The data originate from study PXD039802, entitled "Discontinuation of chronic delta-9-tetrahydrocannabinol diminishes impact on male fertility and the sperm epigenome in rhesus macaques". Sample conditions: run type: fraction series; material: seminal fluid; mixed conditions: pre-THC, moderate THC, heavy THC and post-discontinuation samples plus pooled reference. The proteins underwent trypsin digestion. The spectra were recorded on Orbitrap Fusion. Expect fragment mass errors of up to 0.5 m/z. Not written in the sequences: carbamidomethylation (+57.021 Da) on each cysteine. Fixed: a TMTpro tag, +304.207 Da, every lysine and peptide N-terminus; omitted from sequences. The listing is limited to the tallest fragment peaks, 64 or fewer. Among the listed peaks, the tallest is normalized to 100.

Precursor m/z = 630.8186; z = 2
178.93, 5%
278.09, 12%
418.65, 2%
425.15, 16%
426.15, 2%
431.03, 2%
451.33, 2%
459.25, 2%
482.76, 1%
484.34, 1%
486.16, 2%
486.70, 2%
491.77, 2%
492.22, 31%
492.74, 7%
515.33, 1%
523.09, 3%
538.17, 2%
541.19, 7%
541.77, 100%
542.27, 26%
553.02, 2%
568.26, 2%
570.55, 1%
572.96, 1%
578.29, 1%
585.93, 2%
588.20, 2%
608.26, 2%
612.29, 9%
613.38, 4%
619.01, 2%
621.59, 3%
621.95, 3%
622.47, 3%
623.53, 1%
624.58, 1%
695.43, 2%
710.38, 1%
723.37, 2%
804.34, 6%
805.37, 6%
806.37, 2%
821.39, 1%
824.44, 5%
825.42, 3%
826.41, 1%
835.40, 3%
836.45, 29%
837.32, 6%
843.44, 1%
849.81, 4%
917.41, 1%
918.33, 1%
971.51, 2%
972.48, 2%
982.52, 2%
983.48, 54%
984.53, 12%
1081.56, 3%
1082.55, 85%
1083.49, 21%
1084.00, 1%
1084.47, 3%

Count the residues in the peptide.
8 residues long.

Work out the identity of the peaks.
178.93 -> y(1), 278.09 -> y(2), 425.15 -> y(3), 538.17 -> y(4), 723.37 -> b(4), 836.45 -> b(5), 983.48 -> b(6), 1082.55 -> b(7), 621.95 -> precursor-H2O²⁺, 426.15 -> y(3) 13C, 984.53 -> b(6) 13C, 1083.49 -> b(7) 13C

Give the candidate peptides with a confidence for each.
TAMDIFVC
Confidence: near certain, 99%

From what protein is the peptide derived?
Vitamin D-binding protein (GC, F6WR51), residues 320 to 327.

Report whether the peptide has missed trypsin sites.
No, none.

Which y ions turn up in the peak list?
y1, y2, y3 and y4.